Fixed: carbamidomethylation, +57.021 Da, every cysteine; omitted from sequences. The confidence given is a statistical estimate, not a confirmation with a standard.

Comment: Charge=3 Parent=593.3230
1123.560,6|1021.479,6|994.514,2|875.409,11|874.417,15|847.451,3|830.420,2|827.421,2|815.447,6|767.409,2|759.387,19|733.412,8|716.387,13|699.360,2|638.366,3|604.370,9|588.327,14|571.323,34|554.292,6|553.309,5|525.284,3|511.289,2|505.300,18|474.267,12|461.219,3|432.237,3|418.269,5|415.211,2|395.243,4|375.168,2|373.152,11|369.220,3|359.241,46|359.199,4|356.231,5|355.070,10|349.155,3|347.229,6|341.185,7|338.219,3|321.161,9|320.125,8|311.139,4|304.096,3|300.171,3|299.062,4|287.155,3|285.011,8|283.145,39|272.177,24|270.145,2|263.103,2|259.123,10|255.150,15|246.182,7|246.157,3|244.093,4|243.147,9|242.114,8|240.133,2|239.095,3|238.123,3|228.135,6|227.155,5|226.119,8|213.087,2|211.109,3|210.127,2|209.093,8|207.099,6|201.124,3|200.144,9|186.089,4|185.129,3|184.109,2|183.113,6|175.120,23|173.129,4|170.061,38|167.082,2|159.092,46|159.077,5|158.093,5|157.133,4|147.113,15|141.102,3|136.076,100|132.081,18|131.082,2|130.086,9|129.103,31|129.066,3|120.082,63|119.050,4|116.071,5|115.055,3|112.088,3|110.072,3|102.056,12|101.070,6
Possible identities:
  WINKIEFNEVSATVK (prob. 99%)
Modified residues: none | Elemental formula: C82H128N20O24 | Error: +3.4 ppm | Explained intensity: 31% | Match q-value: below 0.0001 | Source protein: Uncharacterized protein (HMPREF9195_00888, A0AA87NR89) | Stretches of unproven order: W1-I2, N3-I5
Assignments:
147.113 y1
246.182 y2
347.229 y3
418.269 y4
505.300 y5
604.370 y6
733.412 y7
847.451 y8
994.514 y9
1123.560 y10
300.171 b2
129.103 y1-H2O
130.086 y1-NH3
201.124 y4-NH3 2+
716.387 y7-NH3
830.420 y8-NH3
525.284 b4-NH3
638.366 b5-NH3
767.409 b6-NH3
272.177 a2
356.231 int. INK
102.056 imm(E)
120.082 imm(F)
159.092 imm(W)

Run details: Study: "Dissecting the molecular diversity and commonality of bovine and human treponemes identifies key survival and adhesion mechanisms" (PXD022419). Sample details: material: cell pellet. Proteolysis: trypsin. For these measurements the instrument was Q Exactive.